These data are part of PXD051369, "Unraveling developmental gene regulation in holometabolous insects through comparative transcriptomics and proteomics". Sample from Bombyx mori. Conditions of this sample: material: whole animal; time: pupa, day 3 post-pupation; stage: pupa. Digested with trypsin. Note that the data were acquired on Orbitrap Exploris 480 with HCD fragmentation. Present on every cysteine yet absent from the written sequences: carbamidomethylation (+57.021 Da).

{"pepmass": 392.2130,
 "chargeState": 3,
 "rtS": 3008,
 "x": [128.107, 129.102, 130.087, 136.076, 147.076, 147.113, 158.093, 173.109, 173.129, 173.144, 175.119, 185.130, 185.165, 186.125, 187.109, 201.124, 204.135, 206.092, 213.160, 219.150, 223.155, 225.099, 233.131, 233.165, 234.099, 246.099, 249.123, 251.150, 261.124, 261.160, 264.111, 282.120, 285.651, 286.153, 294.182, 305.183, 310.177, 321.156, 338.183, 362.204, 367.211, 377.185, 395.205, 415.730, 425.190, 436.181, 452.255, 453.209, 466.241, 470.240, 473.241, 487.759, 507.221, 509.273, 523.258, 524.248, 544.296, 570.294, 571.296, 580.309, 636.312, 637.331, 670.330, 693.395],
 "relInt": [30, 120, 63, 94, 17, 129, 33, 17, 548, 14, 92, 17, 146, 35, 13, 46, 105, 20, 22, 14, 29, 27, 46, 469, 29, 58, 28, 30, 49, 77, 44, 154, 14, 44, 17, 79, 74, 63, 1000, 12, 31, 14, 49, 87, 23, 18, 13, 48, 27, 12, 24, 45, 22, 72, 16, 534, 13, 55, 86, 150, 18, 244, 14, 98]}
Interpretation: SLGSHIAGFTGK (prob. 99%)
Elemental formula: C52H83N15O16
Precursor mass error: +2.5 ppm
Intensity explained: 51%
Cleavages seen: 10 of 11
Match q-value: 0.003
Neutral mass: 1173.617 Da
Termini: one end was not made by the enzyme
Fragment assignments:
129.102 y1-H2O
130.087 y1-NH3
147.113 y1
173.129 a2
186.125 y2-H2O
187.109 y2-NH3
201.124 b2
204.135 y2
264.111 internal GSH-H2O
282.120 internal GSH
305.183 y3
338.183 internal SHI
377.185 internal AGFT
395.205 internal LGSH
415.730 y8++
452.255 y4
487.759 y10++
509.273 y5
544.296 y11++
580.309 y6
693.395 y7